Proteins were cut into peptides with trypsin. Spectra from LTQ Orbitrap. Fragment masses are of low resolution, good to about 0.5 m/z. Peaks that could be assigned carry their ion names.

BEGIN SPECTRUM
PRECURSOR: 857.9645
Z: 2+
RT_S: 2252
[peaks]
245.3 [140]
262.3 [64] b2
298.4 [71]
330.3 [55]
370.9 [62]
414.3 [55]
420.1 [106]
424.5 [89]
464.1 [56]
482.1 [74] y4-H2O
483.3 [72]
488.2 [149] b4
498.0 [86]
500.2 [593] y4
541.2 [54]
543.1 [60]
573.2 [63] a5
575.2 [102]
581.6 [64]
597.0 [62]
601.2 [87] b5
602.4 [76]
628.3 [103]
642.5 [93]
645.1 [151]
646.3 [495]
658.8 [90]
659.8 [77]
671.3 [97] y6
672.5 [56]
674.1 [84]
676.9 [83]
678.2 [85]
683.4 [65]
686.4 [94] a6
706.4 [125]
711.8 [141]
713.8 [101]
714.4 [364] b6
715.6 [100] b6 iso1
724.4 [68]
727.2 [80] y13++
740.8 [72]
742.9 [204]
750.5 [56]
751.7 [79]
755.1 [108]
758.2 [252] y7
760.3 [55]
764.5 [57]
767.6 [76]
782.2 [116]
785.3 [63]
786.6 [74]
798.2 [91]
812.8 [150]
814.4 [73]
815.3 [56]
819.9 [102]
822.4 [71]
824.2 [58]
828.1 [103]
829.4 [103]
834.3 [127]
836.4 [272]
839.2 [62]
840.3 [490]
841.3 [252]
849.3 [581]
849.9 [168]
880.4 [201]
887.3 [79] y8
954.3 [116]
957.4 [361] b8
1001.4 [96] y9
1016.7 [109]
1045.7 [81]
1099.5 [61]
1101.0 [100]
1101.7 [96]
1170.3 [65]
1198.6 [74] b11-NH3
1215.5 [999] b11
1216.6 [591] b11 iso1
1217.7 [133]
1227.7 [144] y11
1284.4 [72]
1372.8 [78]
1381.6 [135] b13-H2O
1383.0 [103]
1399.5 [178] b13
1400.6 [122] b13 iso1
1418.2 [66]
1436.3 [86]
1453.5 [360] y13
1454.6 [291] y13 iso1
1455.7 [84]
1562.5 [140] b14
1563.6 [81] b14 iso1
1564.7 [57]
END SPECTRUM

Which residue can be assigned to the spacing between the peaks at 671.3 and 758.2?
Gap of 86.9 observed, consistent with residue mass 87.0 for serine (S).

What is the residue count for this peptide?
15 residues in total.

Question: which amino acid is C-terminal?
Lysine, K.

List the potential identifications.
VR[Label:13C(6)]PEIINESGNPSYK[Label:13C(6)], 0.99